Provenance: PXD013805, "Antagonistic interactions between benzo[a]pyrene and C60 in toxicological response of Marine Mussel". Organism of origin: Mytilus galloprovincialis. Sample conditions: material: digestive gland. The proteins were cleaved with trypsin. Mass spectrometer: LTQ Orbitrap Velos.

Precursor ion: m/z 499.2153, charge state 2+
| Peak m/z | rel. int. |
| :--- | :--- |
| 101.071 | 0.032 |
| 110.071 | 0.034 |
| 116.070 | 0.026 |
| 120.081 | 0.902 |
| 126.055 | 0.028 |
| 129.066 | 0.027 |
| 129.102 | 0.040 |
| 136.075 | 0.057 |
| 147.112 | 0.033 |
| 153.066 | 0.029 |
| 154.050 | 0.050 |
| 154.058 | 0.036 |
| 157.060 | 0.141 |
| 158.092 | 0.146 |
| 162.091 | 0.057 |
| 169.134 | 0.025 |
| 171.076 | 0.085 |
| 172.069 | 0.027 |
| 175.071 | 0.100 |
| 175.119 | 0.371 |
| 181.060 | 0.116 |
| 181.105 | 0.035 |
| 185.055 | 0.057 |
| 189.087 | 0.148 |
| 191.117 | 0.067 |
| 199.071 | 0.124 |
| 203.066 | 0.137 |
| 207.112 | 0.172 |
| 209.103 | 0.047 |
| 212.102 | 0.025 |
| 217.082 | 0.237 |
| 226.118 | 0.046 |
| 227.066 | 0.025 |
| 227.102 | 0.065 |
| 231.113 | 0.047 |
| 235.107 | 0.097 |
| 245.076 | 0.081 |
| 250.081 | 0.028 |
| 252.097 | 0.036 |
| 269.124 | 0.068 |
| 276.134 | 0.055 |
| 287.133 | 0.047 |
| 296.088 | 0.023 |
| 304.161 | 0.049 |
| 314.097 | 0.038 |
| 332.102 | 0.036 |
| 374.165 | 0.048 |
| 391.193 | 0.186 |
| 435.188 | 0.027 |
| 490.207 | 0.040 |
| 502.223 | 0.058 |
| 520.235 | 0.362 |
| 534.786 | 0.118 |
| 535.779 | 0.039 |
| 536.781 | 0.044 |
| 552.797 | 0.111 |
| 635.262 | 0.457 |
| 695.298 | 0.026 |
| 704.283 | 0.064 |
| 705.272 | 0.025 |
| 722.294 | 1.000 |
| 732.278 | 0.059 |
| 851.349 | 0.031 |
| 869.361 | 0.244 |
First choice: GAFSDESER (near certain, 99%)
Modified residues: none; Precursor mass error: +1.2 ppm; Backbone bonds with an ion: 7 of 8; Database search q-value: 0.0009; Protein's organism: Mytilus galloprovincialis; Neutral mass: 996.416 Da; Order taken from the database: G1-A2
Peaks accounted for: 722.29 -> y6, 120.08 -> immonium F, 635.26 -> y5, 175.12 -> y1, 520.24 -> y4, 869.36 -> y7, 217.08 -> int(ES), 391.19 -> y3, 207.11 -> int(FS-CO), 189.09 -> int(ES-CO), 158.09 -> y1-NH3, 203.07 -> int(SD), 199.07 -> int(ES-H2O), 175.07 -> int(SD-CO), 235.11 -> int(FS), 245.08 -> int(DE), 704.28 -> y6-H2O, 502.22 -> y4-H2O, 185.06 -> int(SD-H2O), 276.13 -> b3, 304.16 -> y2, 374.17 -> y3-NH3, 287.13 -> y2-NH3, 490.21 -> prec-H2O^2+, 101.07 -> a2, 851.35 -> y7-H2O, 129.07 -> b2, 435.19 -> y7^2+, 705.27 -> y6-NH3, 227.07 -> int(DE-H2O)